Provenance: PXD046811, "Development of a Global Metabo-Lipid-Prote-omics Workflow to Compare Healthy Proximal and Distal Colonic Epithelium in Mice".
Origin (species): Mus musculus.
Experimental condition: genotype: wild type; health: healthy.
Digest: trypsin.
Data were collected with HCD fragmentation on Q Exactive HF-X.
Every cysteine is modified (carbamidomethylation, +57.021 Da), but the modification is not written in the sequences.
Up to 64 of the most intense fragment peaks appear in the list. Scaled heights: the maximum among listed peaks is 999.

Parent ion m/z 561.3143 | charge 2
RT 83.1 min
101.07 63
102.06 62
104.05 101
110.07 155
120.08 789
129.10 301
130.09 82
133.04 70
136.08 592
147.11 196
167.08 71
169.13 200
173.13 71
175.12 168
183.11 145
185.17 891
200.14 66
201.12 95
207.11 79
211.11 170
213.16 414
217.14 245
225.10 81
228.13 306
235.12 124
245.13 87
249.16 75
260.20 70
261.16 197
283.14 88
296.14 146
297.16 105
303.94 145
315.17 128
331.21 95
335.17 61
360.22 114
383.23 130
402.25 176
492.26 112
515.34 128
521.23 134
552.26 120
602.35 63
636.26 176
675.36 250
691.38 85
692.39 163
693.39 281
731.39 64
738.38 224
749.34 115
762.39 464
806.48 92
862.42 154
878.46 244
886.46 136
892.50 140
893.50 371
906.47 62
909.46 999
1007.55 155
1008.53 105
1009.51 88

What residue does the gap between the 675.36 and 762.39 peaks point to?
Observed difference: 87.03. Matching residue: serine (S). Residue mass: 87.03.

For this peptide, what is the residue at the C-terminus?
It is arginine (R).

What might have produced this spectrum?
1. LVFSCLAGVR (probable)

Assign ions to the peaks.
Imm-F: 120.08
Imm-C(cam): 133.04
y1: 175.12
a2: 185.17
b2: 213.16
internal AGV: 228.13
y3: 331.21
b3: 360.22
y4: 402.25
y5: 515.34
y6: 675.36
y7: 762.39
y8: 909.46
y9: 1008.53

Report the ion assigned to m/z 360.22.
m/z 360.22, ion b3, the first 3 residues (LVF), charge 1+.

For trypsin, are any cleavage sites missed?
Zero missed sites.

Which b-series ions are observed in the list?
b2 and b3.